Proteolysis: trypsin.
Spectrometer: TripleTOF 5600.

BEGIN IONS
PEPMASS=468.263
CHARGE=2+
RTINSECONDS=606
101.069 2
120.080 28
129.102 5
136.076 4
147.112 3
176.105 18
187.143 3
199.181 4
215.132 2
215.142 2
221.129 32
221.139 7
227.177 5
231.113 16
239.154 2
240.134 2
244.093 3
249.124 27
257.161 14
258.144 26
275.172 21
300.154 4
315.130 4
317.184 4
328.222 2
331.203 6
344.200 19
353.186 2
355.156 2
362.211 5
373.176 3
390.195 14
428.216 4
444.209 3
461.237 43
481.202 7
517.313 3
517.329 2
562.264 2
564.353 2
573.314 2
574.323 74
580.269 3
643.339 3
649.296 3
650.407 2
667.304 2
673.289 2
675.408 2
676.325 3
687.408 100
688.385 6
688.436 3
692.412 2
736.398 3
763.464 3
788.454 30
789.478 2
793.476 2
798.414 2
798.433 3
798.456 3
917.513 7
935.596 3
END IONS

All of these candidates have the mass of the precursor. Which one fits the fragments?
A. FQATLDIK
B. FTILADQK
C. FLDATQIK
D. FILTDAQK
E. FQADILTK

B.

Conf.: 99%
Annotated peaks:
687.408  y6
574.323  y5
461.237  y4
221.129  a2
788.454  y7
120.080  imm F
249.124  b2
258.144  y2-NH3
275.172  y2
344.200  y6++
231.113  b2-H2O
257.161  y2-H2O
390.195  y3
362.211  b3
227.177  internal IL
129.102  y1-H2O
300.154  internal LAD
428.216  internal LADQ
315.130  internal ADQ
199.181  internal IL-CO
244.093  internal DQ
373.176  y3-NH3
147.112  y1
643.339  b6-H2O
444.209  y4-NH3
328.222  internal TIL